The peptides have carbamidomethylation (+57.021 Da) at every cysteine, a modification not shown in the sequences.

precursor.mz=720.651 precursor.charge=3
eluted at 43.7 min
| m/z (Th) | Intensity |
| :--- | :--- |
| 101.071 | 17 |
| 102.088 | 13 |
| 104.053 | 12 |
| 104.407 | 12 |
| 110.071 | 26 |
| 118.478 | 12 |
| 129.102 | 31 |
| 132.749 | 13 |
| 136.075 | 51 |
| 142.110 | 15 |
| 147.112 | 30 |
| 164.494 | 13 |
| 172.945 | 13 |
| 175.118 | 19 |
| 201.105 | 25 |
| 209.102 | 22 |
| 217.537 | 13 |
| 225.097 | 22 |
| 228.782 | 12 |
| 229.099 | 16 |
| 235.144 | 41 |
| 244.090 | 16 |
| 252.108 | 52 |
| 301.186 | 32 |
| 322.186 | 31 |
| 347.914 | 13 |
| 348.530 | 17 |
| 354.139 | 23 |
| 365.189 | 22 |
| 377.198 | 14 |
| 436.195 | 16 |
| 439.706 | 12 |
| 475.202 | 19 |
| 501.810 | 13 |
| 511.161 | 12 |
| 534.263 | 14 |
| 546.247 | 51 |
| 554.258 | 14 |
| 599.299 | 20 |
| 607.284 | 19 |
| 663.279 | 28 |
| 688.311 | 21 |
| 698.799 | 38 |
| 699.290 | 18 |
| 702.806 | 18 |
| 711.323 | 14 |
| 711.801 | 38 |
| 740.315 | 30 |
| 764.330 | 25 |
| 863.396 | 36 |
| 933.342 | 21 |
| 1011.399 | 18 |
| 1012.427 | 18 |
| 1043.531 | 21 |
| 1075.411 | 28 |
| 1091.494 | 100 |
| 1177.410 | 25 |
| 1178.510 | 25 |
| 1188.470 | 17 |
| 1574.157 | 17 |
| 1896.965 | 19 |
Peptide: SHELSADNQSPMVEEETEK [99%]
Modified residues: none
Calculated mass: 2158.9325 Da
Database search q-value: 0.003
Residues the ladder does not order: S1-H2, L4-S5, A6-D7, N8-Q9, P11-M12, T17-E18
Labelled peaks:
- 147.112: y1+
- 377.198: y3+
- 764.330: y6+
- 863.396: y7+
- 1091.494: y9+
- 546.247: y9++
- 1178.510: y10+
- 225.097: b2+
- 354.139: b3+
- 554.258: b5+
- 740.315: b7+
- 698.799: b13++
- 129.102: y1-H2O+
- 607.284: b6-H2O+
- 101.071: immonium Q
- 104.053: immonium M
- 110.071: immonium H

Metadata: Taxonomy: Marchantia polymorpha. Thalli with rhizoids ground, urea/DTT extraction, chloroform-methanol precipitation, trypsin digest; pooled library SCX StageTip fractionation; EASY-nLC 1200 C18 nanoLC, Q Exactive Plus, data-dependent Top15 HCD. The sample: run type: fraction series; material: thallus with rhizoids; pooled conditions: Tak-1, Tak-2, Mpfer-1, Mpmri-1; extract: strong cation exchange fractionation; fraction: SCX fraction 5. The protease here was trypsin. MS instrument: Q Exactive Plus | fragmentation: HCD.